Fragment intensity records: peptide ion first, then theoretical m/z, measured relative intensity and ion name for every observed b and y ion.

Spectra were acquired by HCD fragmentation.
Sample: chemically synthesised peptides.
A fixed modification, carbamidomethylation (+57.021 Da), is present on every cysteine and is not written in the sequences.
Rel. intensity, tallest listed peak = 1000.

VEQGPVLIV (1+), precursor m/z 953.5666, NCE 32
229.118; 330 "b2"
231.170; 70 "y2"
344.254; 120 "y3"
357.177; 460 "b3"
414.198; 440 "b4"
511.251; 360 "b5"
540.376; 510 "y5"
597.397; 140 "y6"
610.320; 830 "b6"
723.404; 1000 "b7"
725.456; 230 "y7"
836.488; 440 "b8"

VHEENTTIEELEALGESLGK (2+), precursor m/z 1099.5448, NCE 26
204.134; 220 "y2"
237.135; 1000 "b2"
317.218; 130 "y3"
366.177; 470 "b3"
404.250; 290 "y4"
495.220; 220 "b4"
533.293; 110 "y5"
590.314; 660 "y6"
609.263; 220 "b5"
703.398; 230 "y7"
710.310; 200 "b6"
748.349; 120 "b13²⁺"
774.436; 330 "y8"
811.358; 150 "b7"
903.478; 280 "y9"
924.442; 280 "b8"
1016.562; 170 "y10"
1050.011; 420 "y19²⁺"
1053.485; 240 "b9"
1145.605; 240 "y11"
1182.527; 200 "b10"
1274.647; 590 "y12"
1295.611; 160 "b11"
1387.731; 260 "y13"
1424.654; 160 "b12"
1488.779; 270 "y14"
1495.691; 140 "b13"
1589.827; 220 "y15"
1608.775; 240 "b14"
1794.839; 230 "b16"
1832.912; 160 "y17"
1961.955; 390 "y18"

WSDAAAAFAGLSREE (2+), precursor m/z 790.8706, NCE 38
148.060; 140 "y1"
277.103; 40 "y2"
389.146; 380 "b3"
433.204; 130 "y3"
460.183; 100 "b4"
520.236; 250 "y4"
531.220; 70 "b5"
602.257; 60 "b6"
633.320; 100 "y5"
673.294; 90 "b7"
690.342; 640 "y6"
761.379; 690 "y7"
908.447; 890 "y8"
979.484; 1000 "y9"
1050.521; 960 "y10"
1121.559; 560 "y11"
1192.596; 340 "y12"
1307.623; 330 "y13"
1394.655; 360 "y14"

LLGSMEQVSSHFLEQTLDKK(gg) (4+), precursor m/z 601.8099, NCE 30
227.175; 1000 "b2"
261.156; 310 "y1"
284.197; 140 "b3"
309.184; 80 "y4²⁺"
371.229; 80 "b4"
389.251; 210 "y2"
504.278; 640 "y3"
617.362; 710 "y4"
658.819; 120 "b12²⁺"
678.670; 160 "y16³⁺"
707.681; 140 "y17³⁺"
715.361; 210 "b13²⁺"
718.409; 590 "y5"
726.688; 230 "y18³⁺"
759.371; 120 "b7"
764.383; 170 "y19³⁺"
773.897; 810 "y12²⁺"
779.882; 200 "b14²⁺"
823.431; 690 "y13²⁺"
846.468; 180 "y6"
887.460; 660 "y14²⁺"
951.981; 660 "y15²⁺"
975.511; 230 "y7"
1017.502; 170 "y16²⁺"
1032.503; 420 "b10"
1089.528; 160 "y18²⁺"